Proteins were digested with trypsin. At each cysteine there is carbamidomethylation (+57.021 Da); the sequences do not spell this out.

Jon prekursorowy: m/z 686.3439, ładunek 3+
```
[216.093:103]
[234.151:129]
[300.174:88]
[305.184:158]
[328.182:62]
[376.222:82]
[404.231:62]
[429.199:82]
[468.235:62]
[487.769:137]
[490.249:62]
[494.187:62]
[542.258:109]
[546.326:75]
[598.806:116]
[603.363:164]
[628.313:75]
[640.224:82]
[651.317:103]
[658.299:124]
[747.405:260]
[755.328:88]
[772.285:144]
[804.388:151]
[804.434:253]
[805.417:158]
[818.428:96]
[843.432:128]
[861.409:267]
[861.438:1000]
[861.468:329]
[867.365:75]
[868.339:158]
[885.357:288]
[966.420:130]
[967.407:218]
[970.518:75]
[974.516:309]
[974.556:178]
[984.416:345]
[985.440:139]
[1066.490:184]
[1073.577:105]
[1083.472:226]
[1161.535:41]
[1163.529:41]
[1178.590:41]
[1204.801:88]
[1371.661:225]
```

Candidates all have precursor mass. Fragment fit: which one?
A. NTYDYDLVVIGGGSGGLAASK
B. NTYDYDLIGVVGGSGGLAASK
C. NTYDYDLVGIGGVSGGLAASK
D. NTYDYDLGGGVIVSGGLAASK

The answer is A, NTYDYDLVVIGGGSGGLAASK. Totals of matched b and y ions: 13 for A, 8 for B, 8 for C and 6 for D.

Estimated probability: 99%
Assigned peaks: 861.438 (y11) | 984.416 (b8) | 974.516 (y12) | 885.357 (b7) | 747.405 (y9) | 804.434 (y10) | 967.407 (b8-17) | 1066.490 (b9-17) | 305.184 (y3) | 868.339 (b7-17) | 772.285 (b6) | 487.769 (y12^2) | 966.420 (b8-18) | 843.432 (y11-18) | 1073.577 (y13) | 376.222 (y4) | 640.224 (b5-17) | 546.326 (y6) | 867.365 (b7-18) | 494.187 (b4) | 1178.590 (b10-18)